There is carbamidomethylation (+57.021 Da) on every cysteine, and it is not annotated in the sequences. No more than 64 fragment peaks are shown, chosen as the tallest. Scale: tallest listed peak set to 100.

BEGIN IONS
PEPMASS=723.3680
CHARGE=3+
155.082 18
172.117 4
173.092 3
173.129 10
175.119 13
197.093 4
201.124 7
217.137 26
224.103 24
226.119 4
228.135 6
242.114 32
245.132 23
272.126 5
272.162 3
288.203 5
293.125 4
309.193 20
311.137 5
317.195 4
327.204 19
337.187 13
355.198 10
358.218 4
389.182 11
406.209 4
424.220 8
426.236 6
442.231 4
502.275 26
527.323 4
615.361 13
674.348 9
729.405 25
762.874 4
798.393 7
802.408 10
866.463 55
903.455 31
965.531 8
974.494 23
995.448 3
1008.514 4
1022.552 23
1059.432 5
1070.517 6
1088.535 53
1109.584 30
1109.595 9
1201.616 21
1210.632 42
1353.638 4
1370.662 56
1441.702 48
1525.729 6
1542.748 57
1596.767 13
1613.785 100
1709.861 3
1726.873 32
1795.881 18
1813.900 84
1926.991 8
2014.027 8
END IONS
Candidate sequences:
#1 GPSISIATACTSGVHNIGQAAR, probability 99%
Theoretical neutral mass: 2167.0804 Da
Observed mass: 2167.082 Da
Peak annotations:
155.082: b2+
173.092: int(AT)
173.129: int(SI-CO)
175.119: y1+
201.124: int(SI)
224.103: b3-H2O+
228.135: int(NI)
242.114: b3+
272.162: int(SIA)
317.195: y3+
327.204: a4+
337.187: b4-H2O+
355.198: b4+
424.220: b5-H2O+
442.231: b5+
502.275: y5+
615.361: y6+
729.405: y7+
762.874: y15-H2O++
798.393: y16-H2O++
866.463: y8+
965.531: y9+
1022.552: y10+
1109.584: y11+
1210.632: y12+
1353.638: y13-NH3+
1370.662: y13+
1441.702: y14+
1525.729: y15-NH3+
1542.748: y15+
1596.767: y16-NH3+
1613.785: y16+
1726.873: y17+
1795.881: y18-H2O+
1813.900: y18+
1926.991: y19+
2014.027: y20+

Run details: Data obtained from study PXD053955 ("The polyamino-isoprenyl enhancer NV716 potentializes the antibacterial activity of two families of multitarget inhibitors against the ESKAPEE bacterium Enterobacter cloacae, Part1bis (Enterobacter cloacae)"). The sample material stems from Enterobacter cloacae. The sample: strain: ATCC 23355; material: cell lysate; extract: streptavidin enrichment of click-labelled proteins. Proteins were subjected to digestion with trypsin. Spectra from Q Exactive Plus. Fragments with a clear isotope pattern were recalculated as singly charged ions.